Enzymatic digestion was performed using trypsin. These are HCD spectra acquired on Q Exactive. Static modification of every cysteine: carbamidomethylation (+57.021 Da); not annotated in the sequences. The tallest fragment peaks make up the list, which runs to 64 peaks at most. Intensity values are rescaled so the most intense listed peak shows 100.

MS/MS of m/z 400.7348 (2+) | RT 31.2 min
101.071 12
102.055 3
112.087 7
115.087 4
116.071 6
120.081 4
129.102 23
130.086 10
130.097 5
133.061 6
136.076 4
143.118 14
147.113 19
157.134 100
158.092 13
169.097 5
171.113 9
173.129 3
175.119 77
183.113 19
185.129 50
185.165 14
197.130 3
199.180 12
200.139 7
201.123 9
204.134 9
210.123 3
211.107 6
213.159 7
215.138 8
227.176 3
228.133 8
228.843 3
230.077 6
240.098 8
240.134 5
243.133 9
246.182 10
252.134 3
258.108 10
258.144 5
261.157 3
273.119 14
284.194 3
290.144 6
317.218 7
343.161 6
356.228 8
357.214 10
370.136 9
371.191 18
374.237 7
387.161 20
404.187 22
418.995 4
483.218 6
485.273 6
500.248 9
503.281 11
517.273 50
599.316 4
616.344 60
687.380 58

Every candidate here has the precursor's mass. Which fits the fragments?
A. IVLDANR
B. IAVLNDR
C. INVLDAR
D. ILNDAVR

B.

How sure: near certain
Ions assigned: 112.087 is R-NH3 immonium, 143.118 is AV-CO internal, 157.134 is a2, 158.092 is y1-NH3, 171.113 is AV internal, 175.119 is y1, 185.129 is b2, 185.165 is VL-CO internal, 200.139 is LN-CO internal, 213.159 is VL internal, 228.133 is LN internal, 230.077 is ND internal, 273.119 is y2-NH3, 284.194 is b3, 290.144 is y2, 343.161 is LND internal, 387.161 is y3-NH3, 404.187 is y3, 500.248 is y4-NH3, 517.273 is y4, 599.316 is y5-NH3, 616.344 is y5, 687.380 is y6